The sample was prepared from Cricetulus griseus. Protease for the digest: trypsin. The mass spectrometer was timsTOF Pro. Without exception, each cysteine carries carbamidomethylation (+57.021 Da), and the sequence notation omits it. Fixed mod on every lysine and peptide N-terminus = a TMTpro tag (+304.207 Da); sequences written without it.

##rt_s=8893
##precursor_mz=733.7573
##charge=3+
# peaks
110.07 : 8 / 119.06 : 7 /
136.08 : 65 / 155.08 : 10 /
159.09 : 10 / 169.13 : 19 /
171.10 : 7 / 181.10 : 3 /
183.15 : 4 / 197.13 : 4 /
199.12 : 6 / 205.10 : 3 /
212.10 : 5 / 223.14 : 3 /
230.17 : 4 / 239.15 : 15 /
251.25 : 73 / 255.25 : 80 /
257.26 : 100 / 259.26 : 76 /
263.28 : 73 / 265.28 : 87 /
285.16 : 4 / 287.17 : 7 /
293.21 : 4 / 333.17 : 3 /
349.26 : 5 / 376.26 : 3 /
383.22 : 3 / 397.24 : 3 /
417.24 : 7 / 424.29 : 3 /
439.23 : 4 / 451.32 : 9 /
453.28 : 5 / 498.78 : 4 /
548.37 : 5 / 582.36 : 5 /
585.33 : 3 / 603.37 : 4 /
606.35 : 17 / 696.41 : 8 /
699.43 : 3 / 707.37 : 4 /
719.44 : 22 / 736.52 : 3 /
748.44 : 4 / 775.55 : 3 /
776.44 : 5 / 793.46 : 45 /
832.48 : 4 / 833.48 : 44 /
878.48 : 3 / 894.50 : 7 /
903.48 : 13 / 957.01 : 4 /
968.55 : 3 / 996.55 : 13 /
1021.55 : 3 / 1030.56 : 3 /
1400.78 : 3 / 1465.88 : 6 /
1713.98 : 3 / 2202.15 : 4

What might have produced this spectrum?
1. FPGINYPVLTPNMK (prob. 99%)

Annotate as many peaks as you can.
Y immonium 136.08; y4 793.46; b5 833.48; b4 719.44; b3 606.35; b6 996.55; y1 451.32; y3 696.41; y5 894.50; y2 582.36; y4-NH3 776.44; int(GIN) 285.16; a6 968.55; a1 424.29; y4(2+) 397.24